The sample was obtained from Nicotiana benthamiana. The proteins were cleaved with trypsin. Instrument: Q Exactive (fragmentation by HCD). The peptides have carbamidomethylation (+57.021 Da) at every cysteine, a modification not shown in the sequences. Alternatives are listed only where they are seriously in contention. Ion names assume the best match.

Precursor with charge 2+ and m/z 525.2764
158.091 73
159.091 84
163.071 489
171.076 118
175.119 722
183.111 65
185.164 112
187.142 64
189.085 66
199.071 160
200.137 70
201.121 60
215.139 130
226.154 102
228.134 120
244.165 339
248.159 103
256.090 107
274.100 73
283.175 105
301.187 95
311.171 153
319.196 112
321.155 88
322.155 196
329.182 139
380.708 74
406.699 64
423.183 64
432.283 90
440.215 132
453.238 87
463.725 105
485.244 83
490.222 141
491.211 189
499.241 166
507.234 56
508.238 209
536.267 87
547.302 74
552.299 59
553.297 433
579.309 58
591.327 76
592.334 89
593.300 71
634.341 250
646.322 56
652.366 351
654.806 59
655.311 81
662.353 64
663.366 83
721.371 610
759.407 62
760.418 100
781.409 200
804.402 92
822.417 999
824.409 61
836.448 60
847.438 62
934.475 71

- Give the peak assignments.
  822.417 y8
721.371 y7
634.341 y6
311.171 b4-H2O
329.182 b4
228.134 b3
319.196 y3
248.159 y2
301.187 y3-H2O
804.402 y8-H2O
432.283 y4
547.302 y5
200.137 a3

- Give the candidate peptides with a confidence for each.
  #1 GGITSSDLATK [firm]

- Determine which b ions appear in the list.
  b3 and b4.

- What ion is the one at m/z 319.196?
  The peak at m/z 319.196 is the ion y3, which here means the last 3 residues (ATK), charge 1+.